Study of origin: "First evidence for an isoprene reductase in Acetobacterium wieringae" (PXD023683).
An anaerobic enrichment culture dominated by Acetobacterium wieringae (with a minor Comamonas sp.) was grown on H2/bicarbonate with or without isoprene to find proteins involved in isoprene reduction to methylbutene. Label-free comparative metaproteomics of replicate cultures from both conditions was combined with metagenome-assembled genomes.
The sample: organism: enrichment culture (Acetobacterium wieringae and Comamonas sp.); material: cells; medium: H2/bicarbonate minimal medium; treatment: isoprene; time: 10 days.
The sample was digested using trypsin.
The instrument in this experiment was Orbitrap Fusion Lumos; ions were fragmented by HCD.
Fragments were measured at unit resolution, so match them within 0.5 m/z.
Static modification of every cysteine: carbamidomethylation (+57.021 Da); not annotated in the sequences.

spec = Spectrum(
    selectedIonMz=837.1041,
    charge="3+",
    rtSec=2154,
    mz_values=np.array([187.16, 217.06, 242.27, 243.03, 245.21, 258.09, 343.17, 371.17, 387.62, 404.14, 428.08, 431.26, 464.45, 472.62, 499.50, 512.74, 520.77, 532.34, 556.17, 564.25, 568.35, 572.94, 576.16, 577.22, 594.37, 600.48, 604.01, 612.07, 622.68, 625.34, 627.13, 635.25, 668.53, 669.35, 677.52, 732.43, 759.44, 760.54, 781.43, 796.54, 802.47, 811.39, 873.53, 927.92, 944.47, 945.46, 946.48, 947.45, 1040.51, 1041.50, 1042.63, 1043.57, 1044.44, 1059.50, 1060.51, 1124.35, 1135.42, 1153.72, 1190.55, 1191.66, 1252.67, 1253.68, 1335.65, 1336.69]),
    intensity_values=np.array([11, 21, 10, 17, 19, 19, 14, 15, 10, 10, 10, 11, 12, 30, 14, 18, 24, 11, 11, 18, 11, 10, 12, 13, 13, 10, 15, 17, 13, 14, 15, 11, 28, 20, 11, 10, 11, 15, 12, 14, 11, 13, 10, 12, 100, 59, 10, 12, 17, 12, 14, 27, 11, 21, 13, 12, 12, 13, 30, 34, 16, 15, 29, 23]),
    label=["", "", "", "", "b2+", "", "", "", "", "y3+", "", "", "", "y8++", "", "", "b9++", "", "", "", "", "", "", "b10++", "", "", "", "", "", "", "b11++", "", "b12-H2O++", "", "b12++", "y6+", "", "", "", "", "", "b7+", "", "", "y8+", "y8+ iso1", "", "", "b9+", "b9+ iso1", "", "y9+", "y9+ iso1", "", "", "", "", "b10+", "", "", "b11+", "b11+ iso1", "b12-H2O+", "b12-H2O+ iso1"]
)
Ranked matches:
  MLIDNSHQTLVTIVPDNTLQEK: 0.99
PTMs: none
Explained intensity: 45%
Bonds covered: 10 of 21
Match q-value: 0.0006
Observed mass: 2508.290 Da